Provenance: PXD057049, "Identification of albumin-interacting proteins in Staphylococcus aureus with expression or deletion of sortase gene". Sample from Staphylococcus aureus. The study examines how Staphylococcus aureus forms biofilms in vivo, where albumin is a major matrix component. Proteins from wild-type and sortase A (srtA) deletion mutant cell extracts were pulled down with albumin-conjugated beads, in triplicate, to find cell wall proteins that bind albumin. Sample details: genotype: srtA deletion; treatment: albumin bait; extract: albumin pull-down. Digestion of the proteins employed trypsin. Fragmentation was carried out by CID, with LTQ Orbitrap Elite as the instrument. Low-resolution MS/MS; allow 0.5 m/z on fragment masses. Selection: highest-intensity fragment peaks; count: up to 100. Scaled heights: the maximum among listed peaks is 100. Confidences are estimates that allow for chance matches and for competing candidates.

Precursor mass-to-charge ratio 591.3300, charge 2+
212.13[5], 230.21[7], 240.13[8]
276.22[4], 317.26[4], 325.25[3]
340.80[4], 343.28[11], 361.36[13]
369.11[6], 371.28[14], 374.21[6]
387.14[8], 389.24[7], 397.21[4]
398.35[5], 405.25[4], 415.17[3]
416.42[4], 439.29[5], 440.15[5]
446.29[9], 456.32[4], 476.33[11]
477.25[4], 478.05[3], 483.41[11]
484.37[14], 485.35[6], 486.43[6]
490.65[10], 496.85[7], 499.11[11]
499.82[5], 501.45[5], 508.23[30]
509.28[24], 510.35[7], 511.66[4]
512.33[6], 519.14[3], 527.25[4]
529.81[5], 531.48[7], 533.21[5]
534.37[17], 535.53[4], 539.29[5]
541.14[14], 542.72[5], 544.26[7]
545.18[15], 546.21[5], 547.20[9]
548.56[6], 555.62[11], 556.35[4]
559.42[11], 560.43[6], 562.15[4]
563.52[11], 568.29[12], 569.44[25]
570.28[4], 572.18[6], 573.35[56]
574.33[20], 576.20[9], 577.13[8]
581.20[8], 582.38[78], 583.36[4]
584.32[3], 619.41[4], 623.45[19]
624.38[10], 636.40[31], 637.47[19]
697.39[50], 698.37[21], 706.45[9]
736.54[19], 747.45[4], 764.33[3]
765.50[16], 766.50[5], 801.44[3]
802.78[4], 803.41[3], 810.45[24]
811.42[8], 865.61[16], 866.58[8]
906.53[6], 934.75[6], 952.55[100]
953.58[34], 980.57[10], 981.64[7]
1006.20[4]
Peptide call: TKSEIFSLTR 99%
Modifications: none
Theoretical neutral mass: 1180.6452 Da
Mass error: +0.2 ppm
Matched intensity: 34%
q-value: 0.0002
Protein: Uncharacterized leukocidin-like protein 1 (SAV2004, Q99SN8)
Residues: 223-232
Protein's organism: Staphylococcus aureus
Measured neutral mass: 1180.645 Da
Fragment ions: 952.55 -> y8 | 582.38 -> parent-H2O++ | 953.58 -> y8 isotope | 736.54 -> y6 | 623.45 -> y5 | 865.61 -> y7 | 371.28 -> y3-H2O | 541.14 -> y9++ | 476.33 -> y4 | 559.42 -> b5 | 624.38 -> y5 isotope | 706.45 -> b6 | 446.29 -> b4 | 866.58 -> y7 isotope | 389.24 -> y3 | 230.21 -> b2 | 906.53 -> b8 | 212.13 -> b2-H2O | 477.25 -> y4 isotope | 317.26 -> b3 | 276.22 -> y2